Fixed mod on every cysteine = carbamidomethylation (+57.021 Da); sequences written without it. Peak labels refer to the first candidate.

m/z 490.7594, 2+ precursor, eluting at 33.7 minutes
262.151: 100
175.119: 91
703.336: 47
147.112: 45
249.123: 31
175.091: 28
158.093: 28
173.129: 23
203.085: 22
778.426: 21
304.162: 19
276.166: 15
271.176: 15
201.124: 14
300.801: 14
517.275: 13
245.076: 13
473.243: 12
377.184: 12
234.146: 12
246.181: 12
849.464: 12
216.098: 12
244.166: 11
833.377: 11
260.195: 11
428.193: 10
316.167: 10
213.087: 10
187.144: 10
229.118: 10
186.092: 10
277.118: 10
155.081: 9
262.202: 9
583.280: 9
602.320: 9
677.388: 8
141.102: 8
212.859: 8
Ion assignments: y1 147.112 | a2 175.091 | b2 203.085 | y7 778.426 | y2 234.146 | y8 849.464 | y6 677.388
Peptide call: MATTTIQSK (prob. 0.99)
Modifications: none | Chemical formula: C40H73N11O15S | Calculated monoisotopic mass: 979.5008 Da | Explained intensity: 19% | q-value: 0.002 | Source protein: Inter-alpha-trypsin inhibitor heavy chain 2 (Itih2, A0A8I5ZVC4) | Residues: 89-97 | Species: Rattus norvegicus

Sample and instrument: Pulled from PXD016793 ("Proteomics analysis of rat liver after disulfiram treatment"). The origin of the sample is Rattus norvegicus. Conditions of this sample: strain: Sprague-Dawley; material: liver; treatment: none (standard diet alone); dose: 0 mg/kg body weight; medium: standard diet; time: 12 weeks. Proteolytic enzyme: trypsin. These are HCD spectra acquired on Q Exactive.